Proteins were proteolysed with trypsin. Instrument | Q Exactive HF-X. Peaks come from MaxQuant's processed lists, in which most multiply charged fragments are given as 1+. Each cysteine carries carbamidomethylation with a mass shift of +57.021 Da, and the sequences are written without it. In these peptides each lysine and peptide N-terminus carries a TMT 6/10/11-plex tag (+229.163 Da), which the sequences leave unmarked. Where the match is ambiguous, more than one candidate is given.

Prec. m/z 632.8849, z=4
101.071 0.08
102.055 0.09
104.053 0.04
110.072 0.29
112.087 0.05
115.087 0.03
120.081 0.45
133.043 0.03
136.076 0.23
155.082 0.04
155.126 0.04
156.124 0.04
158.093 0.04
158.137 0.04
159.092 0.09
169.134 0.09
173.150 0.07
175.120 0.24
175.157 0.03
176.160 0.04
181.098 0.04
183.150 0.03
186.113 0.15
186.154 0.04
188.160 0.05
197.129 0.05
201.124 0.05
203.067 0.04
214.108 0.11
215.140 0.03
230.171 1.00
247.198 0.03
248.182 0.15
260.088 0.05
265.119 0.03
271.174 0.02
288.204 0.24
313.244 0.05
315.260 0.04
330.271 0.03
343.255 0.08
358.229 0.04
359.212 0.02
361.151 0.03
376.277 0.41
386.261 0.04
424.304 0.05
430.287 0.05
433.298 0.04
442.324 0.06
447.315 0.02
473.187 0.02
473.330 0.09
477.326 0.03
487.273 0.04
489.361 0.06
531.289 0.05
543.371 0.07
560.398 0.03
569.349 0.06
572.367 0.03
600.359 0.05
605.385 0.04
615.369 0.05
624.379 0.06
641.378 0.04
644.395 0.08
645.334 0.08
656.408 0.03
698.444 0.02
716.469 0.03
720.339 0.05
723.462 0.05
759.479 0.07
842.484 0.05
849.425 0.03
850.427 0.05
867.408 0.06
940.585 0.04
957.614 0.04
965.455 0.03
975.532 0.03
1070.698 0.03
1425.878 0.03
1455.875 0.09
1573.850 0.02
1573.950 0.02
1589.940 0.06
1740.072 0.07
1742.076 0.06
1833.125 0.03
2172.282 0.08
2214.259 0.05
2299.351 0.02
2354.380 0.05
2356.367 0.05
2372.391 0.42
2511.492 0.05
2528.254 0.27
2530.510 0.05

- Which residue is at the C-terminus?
  Lysine (K)

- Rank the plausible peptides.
  QELLELFKELHTGRK, probability 99%

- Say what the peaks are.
  101.071 -> imm. Q | 102.055 -> imm. E | 110.072 -> imm. H | 112.087 -> imm. R-NH3 | 120.081 -> imm. F | 230.171 -> intact tag | 358.229 -> b1+ | 376.277 -> y1+ | 487.273 -> b2+ | 572.367 -> a3+ | 600.359 -> b3+ | 842.484 -> b5+ | 940.585 -> y6+ | 1573.950 -> y9+

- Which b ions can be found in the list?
  b1, b2, b3 and b5.

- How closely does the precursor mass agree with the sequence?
  The mass error is +0.4 ppm, as the calculated m/z is 632.8846.

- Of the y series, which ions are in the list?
  y1, y6 and y9.

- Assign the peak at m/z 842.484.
  mz=842.484; ion=b5+; description=the first 5 residues (QELLE), charge 1+